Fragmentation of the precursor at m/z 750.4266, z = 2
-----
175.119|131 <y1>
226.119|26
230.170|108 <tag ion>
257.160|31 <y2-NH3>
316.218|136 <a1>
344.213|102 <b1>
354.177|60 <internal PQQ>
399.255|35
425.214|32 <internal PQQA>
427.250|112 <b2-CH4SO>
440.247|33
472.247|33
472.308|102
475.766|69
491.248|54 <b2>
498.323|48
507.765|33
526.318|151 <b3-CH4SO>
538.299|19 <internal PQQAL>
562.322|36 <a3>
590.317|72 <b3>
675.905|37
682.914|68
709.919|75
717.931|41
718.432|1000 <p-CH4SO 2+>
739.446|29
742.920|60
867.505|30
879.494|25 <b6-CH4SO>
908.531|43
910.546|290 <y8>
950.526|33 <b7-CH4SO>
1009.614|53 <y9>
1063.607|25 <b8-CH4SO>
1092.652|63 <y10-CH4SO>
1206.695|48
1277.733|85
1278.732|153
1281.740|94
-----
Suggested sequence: [+229.1629]-NM[+15.9949]VPQQALVVR (confidence 90%)
PTMs: a TMT 6/10/11-plex tag on the N-terminus and oxidation on M2 | Matched intensity: 69% | Neutral mass: 1498.839 Da

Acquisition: Derived from Equus caballus. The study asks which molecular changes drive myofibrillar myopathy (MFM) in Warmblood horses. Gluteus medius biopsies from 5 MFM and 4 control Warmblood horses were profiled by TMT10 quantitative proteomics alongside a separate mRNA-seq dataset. Conditions of this sample: strain: Warmblood; material: gluteus medius muscle; mixed groups: myofibrillar myopathy and control horses in one TMT10 set; extract: RIPA buffer protein extract, tryptic peptides. Peptides were produced with trypsin as the protease. Instrument = Q Exactive HF.